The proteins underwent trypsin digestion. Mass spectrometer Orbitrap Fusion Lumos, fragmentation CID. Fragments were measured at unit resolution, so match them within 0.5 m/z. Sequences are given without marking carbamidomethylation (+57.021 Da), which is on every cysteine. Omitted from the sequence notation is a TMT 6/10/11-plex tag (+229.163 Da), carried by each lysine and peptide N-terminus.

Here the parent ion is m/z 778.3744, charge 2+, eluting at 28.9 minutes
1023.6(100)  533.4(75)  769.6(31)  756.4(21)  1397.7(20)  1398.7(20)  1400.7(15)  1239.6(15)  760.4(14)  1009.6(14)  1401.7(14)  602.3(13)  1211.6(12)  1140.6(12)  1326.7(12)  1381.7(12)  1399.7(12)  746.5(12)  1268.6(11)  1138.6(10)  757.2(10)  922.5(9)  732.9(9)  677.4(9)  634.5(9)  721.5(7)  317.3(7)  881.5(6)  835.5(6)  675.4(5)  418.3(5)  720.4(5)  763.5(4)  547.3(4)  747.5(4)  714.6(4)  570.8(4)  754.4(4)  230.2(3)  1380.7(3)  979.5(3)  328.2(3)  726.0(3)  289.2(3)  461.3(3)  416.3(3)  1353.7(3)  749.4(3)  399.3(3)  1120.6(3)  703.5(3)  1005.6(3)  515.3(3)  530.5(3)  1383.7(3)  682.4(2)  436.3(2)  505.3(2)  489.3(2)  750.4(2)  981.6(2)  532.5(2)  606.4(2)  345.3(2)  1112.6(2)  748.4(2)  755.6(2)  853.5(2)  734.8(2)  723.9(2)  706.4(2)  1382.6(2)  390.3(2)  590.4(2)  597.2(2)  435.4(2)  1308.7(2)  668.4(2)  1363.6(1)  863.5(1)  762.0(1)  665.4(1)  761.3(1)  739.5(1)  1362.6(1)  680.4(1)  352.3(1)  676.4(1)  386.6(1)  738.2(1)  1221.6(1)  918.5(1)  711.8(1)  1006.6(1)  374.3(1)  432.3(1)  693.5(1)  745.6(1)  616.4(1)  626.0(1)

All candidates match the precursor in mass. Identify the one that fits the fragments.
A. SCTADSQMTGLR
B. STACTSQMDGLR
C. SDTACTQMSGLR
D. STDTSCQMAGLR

D (STDTSCQMAGLR). Count the b and y ions that match: 8 for A, 10 for B, 9 for C and 21 for D.

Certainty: confident, 99%
Fragment matches: 416.3 y4+ | 547.3 y5+ +M | 675.4 y6+ +Q | 835.5 y7+ +C | 922.5 y8+ +S | 1023.6 y9+ +T | 1138.6 y10+ +D | 1239.6 y11+ +T | 317.3 b1+ +S | 418.3 b2+ +T | 533.4 b3+ +D | 634.5 b4+ +T | 721.5 b5+ +S | 881.5 b6+ +C | 1009.6 b7+ +Q | 1140.6 b8+ +M | 1211.6 b9+ +A | 1268.6 b10+ +G | 1381.7 b11+ +L | 328.2 y3-NH3+ | 399.3 y4-NH3+ | 1005.6 y9-H2O+ | 1120.6 y10-H2O+ | 515.3 b3-H2O+ | 703.5 b5-H2O+ | 289.2 a1+ | 505.3 a3+ | 606.4 a4+ | 981.6 a7+ | 1353.7 a11+ | 769.6 prec-H2O++ | 676.4 y6+ iso1 | 1382.6 b11+ iso1